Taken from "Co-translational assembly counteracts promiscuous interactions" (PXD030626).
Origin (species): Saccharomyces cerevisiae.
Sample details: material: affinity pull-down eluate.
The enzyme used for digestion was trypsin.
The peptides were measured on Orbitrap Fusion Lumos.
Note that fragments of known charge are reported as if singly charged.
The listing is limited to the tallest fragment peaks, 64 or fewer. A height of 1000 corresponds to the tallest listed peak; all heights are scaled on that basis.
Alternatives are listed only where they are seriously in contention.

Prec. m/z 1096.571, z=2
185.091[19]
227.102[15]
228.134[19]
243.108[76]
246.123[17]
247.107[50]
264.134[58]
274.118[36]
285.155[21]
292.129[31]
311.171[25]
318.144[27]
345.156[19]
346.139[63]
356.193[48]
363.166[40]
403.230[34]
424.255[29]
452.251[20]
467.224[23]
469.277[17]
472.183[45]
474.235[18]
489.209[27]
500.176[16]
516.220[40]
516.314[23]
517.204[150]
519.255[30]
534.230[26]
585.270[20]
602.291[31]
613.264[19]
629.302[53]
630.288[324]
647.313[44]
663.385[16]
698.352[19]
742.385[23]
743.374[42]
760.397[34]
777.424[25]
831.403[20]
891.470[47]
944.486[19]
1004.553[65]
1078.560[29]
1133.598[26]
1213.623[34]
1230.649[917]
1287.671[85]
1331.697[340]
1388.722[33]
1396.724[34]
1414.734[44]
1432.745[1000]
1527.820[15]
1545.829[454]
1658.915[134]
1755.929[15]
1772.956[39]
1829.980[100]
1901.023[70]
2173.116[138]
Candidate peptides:
1) QYAGNLITTPEINNFIVER [high]
Mods: none
Formula: C98H154N26O31
Bonds covered: 15 of 18
From protein: Signal recognition particle subunit SRP68 (SRP68, P38687)
Assigned peaks:
- y3 +VER, 403.230
- y4 +I, 516.314
- y5 +F, 663.385
- y6 +N, 777.424
- y7 +N, 891.470
- y8 +I, 1004.553
- y9 +E, 1133.598
- y10 +P, 1230.649
- y11 +T, 1331.697
- y12 +T, 1432.745
- y13 +I, 1545.829
- y14 +L, 1658.915
- y15 +N, 1772.956
- y16 +G, 1829.980
- y17 +A, 1901.023
- b2 +QY, 292.129
- b3 +A, 363.166
- b5 +GN, 534.230
- b6 +L, 647.313
- b7 +I, 760.397
- y10-NH3, 1213.623
- y12-H2O, 1414.734
- y13-H2O, 1527.820
- y15-NH3, 1755.929
- b2-H2O, 274.118
- b3-H2O, 345.156
- b3-NH3, 346.139
- b5-H2O, 516.220
- b5-NH3, 517.204
- b6-H2O, 629.302
- b6-NH3, 630.288
- b7-H2O, 742.385
- b7-NH3, 743.374
- b9-H2O, 944.486
- a2, 264.134
- internal PE, 227.102
- internal NL, 228.134
- internal AGN, 243.108
- internal GNL, 285.155
- internal AGNL, 356.193